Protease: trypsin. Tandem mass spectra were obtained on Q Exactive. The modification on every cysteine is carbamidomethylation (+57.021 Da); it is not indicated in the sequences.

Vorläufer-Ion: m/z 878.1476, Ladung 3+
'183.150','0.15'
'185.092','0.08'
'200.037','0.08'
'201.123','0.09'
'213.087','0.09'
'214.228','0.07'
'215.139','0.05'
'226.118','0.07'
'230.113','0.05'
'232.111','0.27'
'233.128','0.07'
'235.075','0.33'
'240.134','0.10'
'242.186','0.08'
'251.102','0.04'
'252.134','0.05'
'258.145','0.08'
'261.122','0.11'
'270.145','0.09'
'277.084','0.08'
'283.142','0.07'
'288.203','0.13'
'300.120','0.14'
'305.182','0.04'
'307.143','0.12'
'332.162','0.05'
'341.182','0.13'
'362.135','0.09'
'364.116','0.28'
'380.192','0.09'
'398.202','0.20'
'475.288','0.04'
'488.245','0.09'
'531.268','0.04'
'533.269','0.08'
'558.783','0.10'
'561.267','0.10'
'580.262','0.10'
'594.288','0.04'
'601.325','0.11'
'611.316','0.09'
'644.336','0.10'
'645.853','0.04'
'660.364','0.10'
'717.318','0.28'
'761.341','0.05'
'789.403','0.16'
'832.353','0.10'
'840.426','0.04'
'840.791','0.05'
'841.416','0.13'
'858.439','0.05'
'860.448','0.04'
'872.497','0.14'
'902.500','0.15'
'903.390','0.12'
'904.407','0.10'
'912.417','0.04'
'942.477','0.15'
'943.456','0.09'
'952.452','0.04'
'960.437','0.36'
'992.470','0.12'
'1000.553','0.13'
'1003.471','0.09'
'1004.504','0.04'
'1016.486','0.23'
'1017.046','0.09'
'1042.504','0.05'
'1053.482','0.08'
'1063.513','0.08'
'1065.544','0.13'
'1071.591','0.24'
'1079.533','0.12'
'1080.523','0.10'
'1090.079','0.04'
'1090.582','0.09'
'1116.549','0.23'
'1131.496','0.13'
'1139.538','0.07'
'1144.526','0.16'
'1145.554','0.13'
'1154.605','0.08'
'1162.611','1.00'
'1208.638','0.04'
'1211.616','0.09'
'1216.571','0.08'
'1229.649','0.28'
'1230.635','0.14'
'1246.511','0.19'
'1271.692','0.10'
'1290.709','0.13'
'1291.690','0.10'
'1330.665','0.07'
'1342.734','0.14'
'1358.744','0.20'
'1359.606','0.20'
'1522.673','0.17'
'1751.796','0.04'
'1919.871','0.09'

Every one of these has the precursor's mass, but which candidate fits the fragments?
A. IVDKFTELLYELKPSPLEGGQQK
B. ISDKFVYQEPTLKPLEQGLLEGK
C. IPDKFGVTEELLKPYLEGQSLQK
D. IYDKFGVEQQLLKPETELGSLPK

The peptide is IPDKFGVTEELLKPYLEGQSLQK (C). Matched b and y ions: 0 for A, 1 for B, 14 for C and 1 for D.

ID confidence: 0.99
Annotation:
183.150  a2
258.145  y2-17
341.182  PDK internal
475.288  y4
558.783  b10^2
601.325  b5
644.336  PDKFGV internal
645.853  y11^2
660.364  y6
789.403  y7
902.500  y8
1065.544  y9
1090.079  y19^2
1090.582  y19^2 isotope
1116.549  b10
1162.611  y10
1211.616  b11-18
1229.649  b11
1290.709  y11
1342.734  b12